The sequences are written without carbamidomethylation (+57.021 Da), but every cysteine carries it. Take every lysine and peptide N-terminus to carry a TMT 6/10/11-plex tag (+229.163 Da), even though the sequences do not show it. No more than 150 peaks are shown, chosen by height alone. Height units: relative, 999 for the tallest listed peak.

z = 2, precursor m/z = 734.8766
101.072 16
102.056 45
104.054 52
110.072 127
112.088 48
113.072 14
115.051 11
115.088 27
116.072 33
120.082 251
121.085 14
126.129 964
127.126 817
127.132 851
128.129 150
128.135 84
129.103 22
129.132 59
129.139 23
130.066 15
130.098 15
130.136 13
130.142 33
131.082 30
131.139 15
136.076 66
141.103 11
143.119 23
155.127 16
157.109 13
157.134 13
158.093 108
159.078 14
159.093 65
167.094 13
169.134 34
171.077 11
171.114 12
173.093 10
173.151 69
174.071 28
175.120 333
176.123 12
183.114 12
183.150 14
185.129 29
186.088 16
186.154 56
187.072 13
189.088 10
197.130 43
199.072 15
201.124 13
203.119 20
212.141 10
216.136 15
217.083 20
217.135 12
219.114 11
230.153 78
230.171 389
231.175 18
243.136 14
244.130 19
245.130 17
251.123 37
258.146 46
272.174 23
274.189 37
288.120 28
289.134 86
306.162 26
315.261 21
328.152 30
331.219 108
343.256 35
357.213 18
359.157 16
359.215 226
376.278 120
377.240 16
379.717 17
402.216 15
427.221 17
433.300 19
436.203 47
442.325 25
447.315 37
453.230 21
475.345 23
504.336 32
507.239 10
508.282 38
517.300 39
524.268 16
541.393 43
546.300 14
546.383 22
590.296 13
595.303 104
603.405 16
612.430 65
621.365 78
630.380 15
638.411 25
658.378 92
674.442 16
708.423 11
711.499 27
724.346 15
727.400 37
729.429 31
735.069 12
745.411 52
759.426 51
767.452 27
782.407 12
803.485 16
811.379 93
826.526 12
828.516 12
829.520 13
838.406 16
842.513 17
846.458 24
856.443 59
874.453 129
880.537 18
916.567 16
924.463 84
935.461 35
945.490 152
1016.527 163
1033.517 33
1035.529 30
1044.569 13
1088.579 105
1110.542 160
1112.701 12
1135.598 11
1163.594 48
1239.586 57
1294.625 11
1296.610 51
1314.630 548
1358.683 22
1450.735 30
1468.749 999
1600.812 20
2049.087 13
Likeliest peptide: EWLSEAAFMR (99%)
Chemical formula: C64[13C]4H102N15[15N]O18S
Mass error: +0.2 ppm
Bond coverage: 9 of 9
Precursor neutral mass: 1467.739 Da
Residues whose order the peaks leave open: none
Peak assignments:
- imm E, 102.056
- imm M, 104.054
- imm R-NH3, 112.088
- imm F, 120.082
- imm F M+1, 121.085
- reporter, 126.129
- reporter, 127.126
- reporter, 127.132
- reporter, 128.129
- reporter, 128.135
- reporter, 129.132
- reporter, 129.139
- reporter, 130.136
- reporter, 130.142
- reporter, 131.139
- y1-H2O, 157.109
- y1-NH3, 158.093
- imm W, 159.093
- y1, 175.120
- y1 M+1, 176.123
- whole tag, 230.171
- whole tag M+1, 231.175
- internal SEA, 288.120
- y2-NH3, 289.134
- y2, 306.162
- a1, 331.219
- internal SEAA, 359.157
- b1, 359.215
- y3-NH3, 436.203
- y3, 453.230
- y4-NH3, 507.239
- a2, 517.300
- y4, 524.268
- y5, 595.303
- a3, 630.380
- b3, 658.378
- y6, 724.346
- b4-H2O, 727.400
- b4, 745.411
- y7, 811.379
- a5, 846.458
- b5-H2O, 856.443
- b5, 874.453
- y8, 924.463
- b6, 945.490
- b7, 1016.527
- y9, 1110.542
- a8, 1135.598
- b8, 1163.594
- precursor, 1468.749

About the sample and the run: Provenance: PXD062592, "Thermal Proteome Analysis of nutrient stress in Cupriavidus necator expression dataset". Sample source (organism): Cupriavidus necator H16. Recorded for this sample: strain: H16; material: cells. Proteolysis: trypsin. Note that the instrument was Q Exactive. The software merged each recognised isotope cluster into one peak at charge 1.